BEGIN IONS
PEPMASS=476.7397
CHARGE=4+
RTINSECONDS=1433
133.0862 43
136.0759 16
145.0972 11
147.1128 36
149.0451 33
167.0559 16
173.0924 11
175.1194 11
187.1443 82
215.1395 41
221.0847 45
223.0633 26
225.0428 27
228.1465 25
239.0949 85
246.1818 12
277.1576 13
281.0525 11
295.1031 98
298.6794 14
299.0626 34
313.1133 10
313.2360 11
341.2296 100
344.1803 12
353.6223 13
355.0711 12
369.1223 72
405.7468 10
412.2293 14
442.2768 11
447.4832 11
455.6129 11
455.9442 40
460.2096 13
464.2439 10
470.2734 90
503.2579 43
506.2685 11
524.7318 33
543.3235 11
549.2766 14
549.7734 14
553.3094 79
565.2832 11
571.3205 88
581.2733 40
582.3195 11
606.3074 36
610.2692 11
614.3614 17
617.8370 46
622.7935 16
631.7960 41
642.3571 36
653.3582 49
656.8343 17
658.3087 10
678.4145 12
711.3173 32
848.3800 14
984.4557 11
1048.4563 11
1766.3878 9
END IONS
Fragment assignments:
y1 +K	147.1128
y5	610.2692
y6 +T	711.3173
y7 +H	848.3800
y8^2+ +A	460.2096
y9 +E	1048.4563
y9^2+	524.7318
y10^2+ +I	581.2733
y11^2+ +T	631.7960
b2 +RA	228.1465
b3 +L	341.2296
b4 +E	470.2734
b5 +T	571.3205
b6 +A	642.3571
y9-CH4SO	984.4557
y10-CH4SO^2+	549.2766
y11-H2O^2+	622.7935
y12-H2O^2+	658.3087
b5-H2O	553.3094
b5-H2O^2+	277.1576
a3	313.2360
a4	442.2768
a5	543.3235
a6	614.3614
LET internal	344.1803
y10-CH4SO^2+ isotope	549.7734
Match: RALETATIEAHTNM[Oxidation]MAK (confidence 50%); RALETATIEAHTNMM[Oxidation]AK (confidence 50%)
The doubt is over which residue is modified.
Neutral mass: 1902.930 Da

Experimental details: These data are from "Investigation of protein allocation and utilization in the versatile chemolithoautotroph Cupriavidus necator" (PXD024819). Derived from Cupriavidus necator H16. Conditions of this sample: strain: H16 (DSM 428); genome: GCA_000009285.2; material: whole cells; setting: chemostat steady state; medium: minimal medium, ammonium limitation (fructose carbon source); dilution rate: 0.20 per hour. The digest was prepared with trypsin. For these measurements the instrument was Q Exactive HF and fragmentation was done by HCD.